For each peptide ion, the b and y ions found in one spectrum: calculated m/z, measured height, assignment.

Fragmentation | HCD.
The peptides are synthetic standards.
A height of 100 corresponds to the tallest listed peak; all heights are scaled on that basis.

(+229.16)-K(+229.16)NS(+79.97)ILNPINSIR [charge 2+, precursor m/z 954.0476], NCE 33
699.415 <100%> y6
175.119 <76%> y1
587.428 <44%> b1
813.458 <43%> y7
1039.626 <35%> y9
701.471 <31%> b2
926.542 <27%> y8
489.278 <22%> y4
1208.680 <20%> b6
375.235 <17%> y3
288.203 <14%> y2
604.844 <12%> b6(2+)
602.362 <9%> y5
1094.638 <7%> b5
709.912 <6%> b8(2+)
866.992 <6%> b11(2+)
1418.817 <5%> b8
653.370 <4%> b7(2+)
810.450 <4%> b10(2+)

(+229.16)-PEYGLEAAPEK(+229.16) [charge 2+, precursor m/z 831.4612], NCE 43
456.266 <100%> b2
602.371 <99%> y3
376.276 <93%> y1
676.350 <54%> b4
918.477 <52%> b6
789.434 <30%> b5
989.514 <28%> b7
619.329 <27%> b3
673.408 <26%> y4
744.445 <12%> y5
505.318 <11%> y2
1060.551 <11%> b8
873.488 <5%> y6
327.223 <4%> b1
1043.593 <4%> y8
1206.657 <2%> y9

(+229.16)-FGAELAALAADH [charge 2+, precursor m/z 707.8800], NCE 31
156.077 <100%> y1
271.104 <54%> y2
889.498 <48%> b7
342.141 <31%> y3
413.178 <27%> y4
818.461 <25%> b6
1259.683 <24%> b11
1002.582 <22%> b8
747.424 <19%> b5
1073.619 <19%> b9
634.340 <18%> b4
526.262 <9%> y5
1144.656 <9%> b10
377.239 <7%> b1
505.297 <6%> b3
597.299 <6%> y6
434.260 <3%> b2
668.336 <3%> y7
781.420 <1%> y8
1038.521 <1%> y11